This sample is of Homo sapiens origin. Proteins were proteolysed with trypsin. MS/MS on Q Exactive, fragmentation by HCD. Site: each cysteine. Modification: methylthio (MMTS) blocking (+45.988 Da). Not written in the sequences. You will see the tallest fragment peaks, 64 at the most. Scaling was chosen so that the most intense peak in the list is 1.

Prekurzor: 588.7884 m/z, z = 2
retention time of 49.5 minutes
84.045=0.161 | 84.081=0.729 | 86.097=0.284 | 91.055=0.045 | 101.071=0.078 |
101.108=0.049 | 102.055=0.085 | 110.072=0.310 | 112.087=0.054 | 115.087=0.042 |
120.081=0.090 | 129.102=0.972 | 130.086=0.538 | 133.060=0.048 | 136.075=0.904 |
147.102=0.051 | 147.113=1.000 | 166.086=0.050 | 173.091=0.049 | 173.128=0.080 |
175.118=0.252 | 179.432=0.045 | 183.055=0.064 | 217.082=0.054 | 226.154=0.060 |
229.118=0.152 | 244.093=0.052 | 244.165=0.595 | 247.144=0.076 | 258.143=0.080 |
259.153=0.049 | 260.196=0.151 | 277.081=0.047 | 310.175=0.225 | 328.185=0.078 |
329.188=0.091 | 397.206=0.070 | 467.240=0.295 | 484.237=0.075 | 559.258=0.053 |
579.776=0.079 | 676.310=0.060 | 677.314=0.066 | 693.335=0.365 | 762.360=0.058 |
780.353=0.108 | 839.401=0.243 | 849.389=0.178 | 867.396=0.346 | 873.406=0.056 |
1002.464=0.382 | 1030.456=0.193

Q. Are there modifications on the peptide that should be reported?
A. No, nothing to report.

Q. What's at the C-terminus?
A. Lysine, i.e. K.

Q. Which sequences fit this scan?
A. RFYPESSYK, 99%

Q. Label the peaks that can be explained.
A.
mz,ion
147.113,y(1)
129.102,y(1)-H2O
136.075,imm(Y)
84.081,imm(K-NH3)
130.086,y(1)-NH3
1002.464,y(8)-H2O
693.335,b(5)
867.396,b(7)
467.240,b(3)
839.401,a(7)
310.175,y(2)
1030.456,b(8)
849.389,b(7)-H2O
84.045,imm(E-H2O)
780.353,b(6)
120.081,imm(F)
102.055,imm(E)
579.776,precursor-H2O^2
484.237,y(4)
397.206,y(3)
676.310,b(5)-NH3
762.360,b(6)-H2O
873.406,y(7)
217.082,internal-ES
112.087,imm(R-NH3)
101.108,imm(K)

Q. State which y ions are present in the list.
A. y1, y2, y3, y4 and y7.

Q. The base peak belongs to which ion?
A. Identity of m/z 147.113: y(1) - the last residue (K), charge 1+.

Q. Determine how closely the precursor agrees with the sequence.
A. The m/z should be 588.7878 in theory, so the error is +1.0 ppm.